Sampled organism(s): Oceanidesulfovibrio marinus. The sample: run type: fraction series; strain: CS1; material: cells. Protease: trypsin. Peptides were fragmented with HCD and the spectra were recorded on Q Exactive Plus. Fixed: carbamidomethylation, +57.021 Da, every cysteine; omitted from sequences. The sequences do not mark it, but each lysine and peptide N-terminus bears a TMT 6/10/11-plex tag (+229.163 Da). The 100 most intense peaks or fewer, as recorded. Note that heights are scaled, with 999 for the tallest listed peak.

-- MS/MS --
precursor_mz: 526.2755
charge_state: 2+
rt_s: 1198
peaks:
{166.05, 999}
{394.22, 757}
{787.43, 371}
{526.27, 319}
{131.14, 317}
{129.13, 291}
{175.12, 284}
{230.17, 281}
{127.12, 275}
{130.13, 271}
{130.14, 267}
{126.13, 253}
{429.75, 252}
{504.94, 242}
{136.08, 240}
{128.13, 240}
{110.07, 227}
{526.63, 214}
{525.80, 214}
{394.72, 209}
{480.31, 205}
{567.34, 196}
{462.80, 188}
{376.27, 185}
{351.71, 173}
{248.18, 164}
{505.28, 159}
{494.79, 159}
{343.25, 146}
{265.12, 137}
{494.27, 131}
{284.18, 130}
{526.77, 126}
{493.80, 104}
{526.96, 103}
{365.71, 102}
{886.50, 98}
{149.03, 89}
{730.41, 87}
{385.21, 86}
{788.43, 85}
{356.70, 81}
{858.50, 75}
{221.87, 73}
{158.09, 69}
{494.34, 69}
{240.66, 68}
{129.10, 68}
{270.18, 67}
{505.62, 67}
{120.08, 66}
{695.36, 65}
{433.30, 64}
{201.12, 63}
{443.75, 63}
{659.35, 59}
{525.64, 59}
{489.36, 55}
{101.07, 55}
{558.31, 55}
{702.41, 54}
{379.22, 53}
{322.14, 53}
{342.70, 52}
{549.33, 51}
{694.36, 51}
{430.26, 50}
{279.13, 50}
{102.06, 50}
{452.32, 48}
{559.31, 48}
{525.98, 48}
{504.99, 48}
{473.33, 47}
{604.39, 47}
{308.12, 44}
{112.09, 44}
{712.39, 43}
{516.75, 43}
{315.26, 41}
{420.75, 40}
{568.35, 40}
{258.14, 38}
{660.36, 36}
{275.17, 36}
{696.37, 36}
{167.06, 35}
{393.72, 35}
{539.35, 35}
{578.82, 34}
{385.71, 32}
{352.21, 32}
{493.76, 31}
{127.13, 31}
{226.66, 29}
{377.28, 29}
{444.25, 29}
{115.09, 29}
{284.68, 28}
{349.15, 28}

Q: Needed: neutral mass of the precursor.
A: 1050.536 Da, i.e. (m/z − 1.00728) × 2.

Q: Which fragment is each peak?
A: y1-CH4SO 102.06, immonium H 110.07, tag reporter 126.13, tag reporter 127.12, tag reporter 127.13, tag reporter 128.13, tag reporter 129.13, tag reporter 130.13, tag reporter 130.14, tag reporter 131.14, immonium Y 136.08, y1 166.05, y1 isotope 167.06, y2-CH4SO 201.12, intact tag 230.17, y3-CH4SO 258.14, y2 265.12, SYG internal 308.12, a1 315.26, y3 322.14, b1 343.25, b4-H2O^2+ 356.70, b4^2+ 365.71, b5-H2O^2+ 385.21, b5-H2O^2+ isotope 385.71, b5^2+ 394.22, b5^2+ isotope 394.72, b6^2+ 443.75, b6^2+ isotope 444.25, a2 452.32, b2 480.31, precursor-CH4SO^2+ 494.27, precursor^2+ 526.27, precursor^2+ isotope 526.77, a3 539.35, b3-H2O 549.33, b3 567.34, b3 isotope 568.35, a4 702.41, b4-H2O 712.39, b4 730.41, b5 787.43, b5 isotope 788.43, a6 858.50, b6 886.50

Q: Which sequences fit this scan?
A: LHSYGVM(ox)
P(correct): 0.99

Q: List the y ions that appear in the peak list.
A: y1, y2 and y3.